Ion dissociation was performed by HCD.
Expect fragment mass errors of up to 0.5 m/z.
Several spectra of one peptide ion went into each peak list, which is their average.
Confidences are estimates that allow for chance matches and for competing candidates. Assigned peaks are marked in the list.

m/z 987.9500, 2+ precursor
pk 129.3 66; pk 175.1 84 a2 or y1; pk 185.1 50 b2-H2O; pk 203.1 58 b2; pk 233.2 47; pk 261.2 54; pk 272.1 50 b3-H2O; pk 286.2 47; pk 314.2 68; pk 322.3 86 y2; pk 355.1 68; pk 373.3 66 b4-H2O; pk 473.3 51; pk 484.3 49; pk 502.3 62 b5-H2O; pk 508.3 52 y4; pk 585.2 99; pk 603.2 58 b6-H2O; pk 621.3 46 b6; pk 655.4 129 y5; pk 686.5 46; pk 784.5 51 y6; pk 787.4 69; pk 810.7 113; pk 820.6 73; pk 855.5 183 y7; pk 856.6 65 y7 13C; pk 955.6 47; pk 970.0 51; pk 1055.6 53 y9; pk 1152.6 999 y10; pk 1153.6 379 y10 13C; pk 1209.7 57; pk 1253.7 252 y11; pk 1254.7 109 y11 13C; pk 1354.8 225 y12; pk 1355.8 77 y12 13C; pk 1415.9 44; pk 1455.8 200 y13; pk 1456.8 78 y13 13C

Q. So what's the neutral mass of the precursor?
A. Applying (m/z − 1.00728) × 2 yields 1973.885 Da.

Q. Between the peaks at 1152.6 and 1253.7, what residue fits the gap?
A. The observed gap, 101.1, agrees with the residue mass of threonine (T), 101.0.

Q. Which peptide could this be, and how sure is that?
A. SDSTETTTPTVAEFGEFR (confident)

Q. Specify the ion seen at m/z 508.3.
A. m/z 508.3: y4, the last 4 residues (GEFR), charge 1+.